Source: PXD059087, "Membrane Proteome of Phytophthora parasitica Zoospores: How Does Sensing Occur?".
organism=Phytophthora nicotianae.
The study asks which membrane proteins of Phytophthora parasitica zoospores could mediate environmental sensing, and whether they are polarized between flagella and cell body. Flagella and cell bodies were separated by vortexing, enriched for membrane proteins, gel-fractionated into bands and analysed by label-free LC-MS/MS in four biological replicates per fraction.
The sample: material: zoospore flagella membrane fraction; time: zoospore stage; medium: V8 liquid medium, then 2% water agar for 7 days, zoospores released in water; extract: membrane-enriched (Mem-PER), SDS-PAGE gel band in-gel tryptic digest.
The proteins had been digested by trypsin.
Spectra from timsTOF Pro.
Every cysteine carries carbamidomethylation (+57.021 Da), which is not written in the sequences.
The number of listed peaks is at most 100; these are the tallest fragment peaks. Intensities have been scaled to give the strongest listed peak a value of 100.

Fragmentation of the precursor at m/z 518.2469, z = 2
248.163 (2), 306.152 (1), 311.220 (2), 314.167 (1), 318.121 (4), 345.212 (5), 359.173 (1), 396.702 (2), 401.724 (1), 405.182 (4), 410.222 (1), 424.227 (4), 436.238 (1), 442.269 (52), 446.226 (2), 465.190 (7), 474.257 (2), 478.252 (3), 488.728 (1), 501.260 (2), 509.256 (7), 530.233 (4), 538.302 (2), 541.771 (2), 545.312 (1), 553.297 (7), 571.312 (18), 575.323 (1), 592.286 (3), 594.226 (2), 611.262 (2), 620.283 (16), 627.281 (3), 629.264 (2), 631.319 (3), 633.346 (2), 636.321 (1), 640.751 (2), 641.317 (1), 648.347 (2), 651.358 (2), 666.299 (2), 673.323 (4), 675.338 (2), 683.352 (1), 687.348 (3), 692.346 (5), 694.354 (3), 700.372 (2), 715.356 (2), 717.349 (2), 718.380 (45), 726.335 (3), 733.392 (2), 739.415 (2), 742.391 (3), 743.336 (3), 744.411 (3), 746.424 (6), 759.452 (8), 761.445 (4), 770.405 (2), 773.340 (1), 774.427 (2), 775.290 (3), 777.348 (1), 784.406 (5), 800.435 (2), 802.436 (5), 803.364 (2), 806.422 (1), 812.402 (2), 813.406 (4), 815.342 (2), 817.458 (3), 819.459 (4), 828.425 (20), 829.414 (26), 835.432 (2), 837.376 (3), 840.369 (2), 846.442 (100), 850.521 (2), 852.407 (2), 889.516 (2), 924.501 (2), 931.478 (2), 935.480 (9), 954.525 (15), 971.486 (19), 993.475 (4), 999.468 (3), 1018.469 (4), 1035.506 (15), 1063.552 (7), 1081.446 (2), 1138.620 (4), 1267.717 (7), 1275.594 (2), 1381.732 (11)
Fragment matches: 248.163 y2, 345.212 y3, 442.269 y4, 571.312 y5, 718.380 y6, 846.442 y7, 594.226 b4, 553.297 y5-H2O, 700.372 y6-H2O, 828.425 y7-H2O, 829.414 y7-NH3, 627.281 b5-CH4SO, 405.182 int(QFE)
Match: (+42.01)-M(+15.99)QFEPPTK (confidence 0.99)
Precursor error: +4.8 ppm
Explained intensity: 48%
Bond coverage: 6 of 7
Neutral mass: 1034.479 Da
Order taken from the database: T7-K8